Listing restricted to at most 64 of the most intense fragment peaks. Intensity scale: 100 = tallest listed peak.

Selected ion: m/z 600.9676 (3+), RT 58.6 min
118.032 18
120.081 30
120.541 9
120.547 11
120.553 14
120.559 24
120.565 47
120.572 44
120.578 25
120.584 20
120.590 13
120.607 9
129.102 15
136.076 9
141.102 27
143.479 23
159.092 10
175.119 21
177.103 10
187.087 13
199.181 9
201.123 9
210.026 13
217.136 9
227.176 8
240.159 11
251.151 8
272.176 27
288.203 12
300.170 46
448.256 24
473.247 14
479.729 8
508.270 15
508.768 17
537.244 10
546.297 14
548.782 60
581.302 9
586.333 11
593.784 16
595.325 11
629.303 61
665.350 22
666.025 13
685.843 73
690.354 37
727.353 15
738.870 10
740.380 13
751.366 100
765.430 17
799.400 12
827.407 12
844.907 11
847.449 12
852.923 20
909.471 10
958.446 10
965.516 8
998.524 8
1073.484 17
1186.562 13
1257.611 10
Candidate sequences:
  LWMIALDMSH(+57.02)GINSR (more likely than not)
Observed mass: 1799.881 Da
Annotated peaks:
118.032 18 [n/a]
120.081 30 [n/a]
120.541 9 [n/a]
120.547 11 [n/a]
120.553 14 [n/a]
120.559 24 [n/a]
120.565 47 [n/a]
120.572 44 [n/a]
120.578 25 [n/a]
120.584 20 [n/a]
120.590 13 [n/a]
120.607 9 [n/a]
129.102 15 [n/a]
136.076 9 [n/a]
141.102 27 [n/a]
143.479 23 [n/a]
159.092 10 [W immonium]
175.119 21 [y1]
177.103 10 [n/a]
187.087 13 [n/a]
199.181 9 [n/a]
201.123 9 [n/a]
210.026 13 [n/a]
217.136 9 [n/a]
227.176 8 [n/a]
240.159 11 [n/a]
251.151 8 [n/a]
272.176 27 [a2]
288.203 12 [n/a]
300.170 46 [b2]
448.256 24 [n/a]
473.247 14 [n/a]
479.729 8 [y8++]
508.270 15 [n/a]
508.768 17 [n/a]
537.244 10 [y9++]
546.297 14 [y5]
548.782 60 [n/a]
581.302 9 [n/a]
586.333 11 [n/a]
593.784 16 [y10++]
595.325 11 [n/a]
629.303 61 [y11++]
665.350 22 [n/a]
666.025 13 [n/a]
685.843 73 [y12++]
690.354 37 [n/a]
727.353 15 [n/a]
738.870 10 [n/a]
740.380 13 [y6]
751.366 100 [y13++]
765.430 17 [n/a]
799.400 12 [n/a]
827.407 12 [y7]
844.907 11 [n/a]
847.449 12 [n/a]
852.923 20 [n/a]
909.471 10 [n/a]
958.446 10 [y8]
965.516 8 [n/a]
998.524 8 [n/a]
1073.484 17 [y9]
1186.562 13 [y10]
1257.611 10 [y11]

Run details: Sample origin: Caenorhabditis elegans. Digestion enzyme: trypsin. Acquisition instrument: Orbitrap Ascend.